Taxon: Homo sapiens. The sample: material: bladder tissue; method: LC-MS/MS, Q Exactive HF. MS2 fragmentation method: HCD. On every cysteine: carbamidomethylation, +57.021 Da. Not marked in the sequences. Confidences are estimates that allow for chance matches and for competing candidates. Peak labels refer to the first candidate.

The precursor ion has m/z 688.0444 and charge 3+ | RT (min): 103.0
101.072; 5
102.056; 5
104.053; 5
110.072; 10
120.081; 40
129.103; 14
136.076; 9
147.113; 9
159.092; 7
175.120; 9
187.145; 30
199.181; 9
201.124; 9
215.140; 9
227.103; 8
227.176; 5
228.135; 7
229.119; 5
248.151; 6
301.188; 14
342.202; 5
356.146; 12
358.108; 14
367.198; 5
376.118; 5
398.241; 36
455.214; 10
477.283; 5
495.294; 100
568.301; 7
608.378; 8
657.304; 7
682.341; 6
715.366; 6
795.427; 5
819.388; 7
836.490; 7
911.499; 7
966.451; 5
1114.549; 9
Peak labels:
| m/z | ion |
|---|---|
| 147.113 | y1 |
| 301.188 | y3 |
| 398.241 | y4 |
| 495.294 | y5 |
| 248.151 | y5++ |
| 608.378 | y6 |
| 836.490 | y8 |
| 228.135 | b3 |
| 682.341 | b7 |
| 795.427 | b8 |
| 129.103 | y1-H2O |
| 199.181 | internal LL-CO |
| 201.124 | internal EV-CO |
| 227.103 | internal PE |
| 227.176 | internal LL |
| 229.119 | internal EV |
| 342.202 | internal EVL |
| 356.146 | internal PEE |
| 455.214 | internal PEEV |
| 568.301 | internal PEEVL |
| 715.366 | internal PEEVLF |
| 102.056 | immonium E |
| 120.081 | immonium F |
Candidate sequences:
  GGLPEEVLFGNLDLLPPPGK | highly likely
PTMs: none
Protein: Cell cycle and apoptosis regulator protein 2 (CCAR2, Q8N163)
Protein positions: 769-788
Taxon: Homo sapiens
Stretches of unproven order: G1-L3, P4-V7, F9-L12, D13-L14, P18-G19